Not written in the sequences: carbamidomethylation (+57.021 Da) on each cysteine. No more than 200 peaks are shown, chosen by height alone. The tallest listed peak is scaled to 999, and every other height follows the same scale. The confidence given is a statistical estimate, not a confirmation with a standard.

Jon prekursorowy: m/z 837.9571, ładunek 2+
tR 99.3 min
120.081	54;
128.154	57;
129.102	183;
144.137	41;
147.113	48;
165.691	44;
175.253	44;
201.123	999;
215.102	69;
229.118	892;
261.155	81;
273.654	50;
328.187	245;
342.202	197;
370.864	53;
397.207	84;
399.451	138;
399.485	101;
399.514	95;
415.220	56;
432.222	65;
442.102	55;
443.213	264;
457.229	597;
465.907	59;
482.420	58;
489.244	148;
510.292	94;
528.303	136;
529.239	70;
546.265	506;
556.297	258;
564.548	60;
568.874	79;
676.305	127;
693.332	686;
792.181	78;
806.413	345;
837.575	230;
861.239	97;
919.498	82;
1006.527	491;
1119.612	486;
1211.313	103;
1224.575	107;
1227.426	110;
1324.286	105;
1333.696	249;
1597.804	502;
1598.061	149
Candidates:
  DIIDVLSLLFGGNGNK - 99%
Molecular formula: C75H123N19O24; Calculated mass: 1673.8988 Da; Share of listed intensity explained: 71%; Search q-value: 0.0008; From protein: Uncharacterized protein (A0A3Q0KQX7); Residues: 23-38; Precursor neutral mass: 1673.900 Da
Labelled peaks: immonium F (120.08), y1-H2O (129.10), y1 (147.11), a2 (201.12), int DV (215.10), b2 (229.12), y2 (261.16), int IDV (328.19), b3 (342.20), int DVLS (415.22), y4 (432.22), b4 (457.23), y5 (489.24), a5 (528.30), y6-NH3 (529.24), y6 (546.27), b5 (556.30), y7-NH3 (676.31), y7 (693.33), y8 (806.41), y9 (919.50), y10 (1006.53), y11 (1119.61), y13 (1333.70)

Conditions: The material is from Schistosoma mansoni. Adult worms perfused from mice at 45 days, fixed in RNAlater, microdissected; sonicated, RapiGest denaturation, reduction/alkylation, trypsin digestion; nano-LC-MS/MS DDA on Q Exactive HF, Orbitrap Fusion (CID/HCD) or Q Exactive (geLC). The sample: material: esophageal fragment; time: adult, 45 days after mouse infection. The sample was digested using trypsin.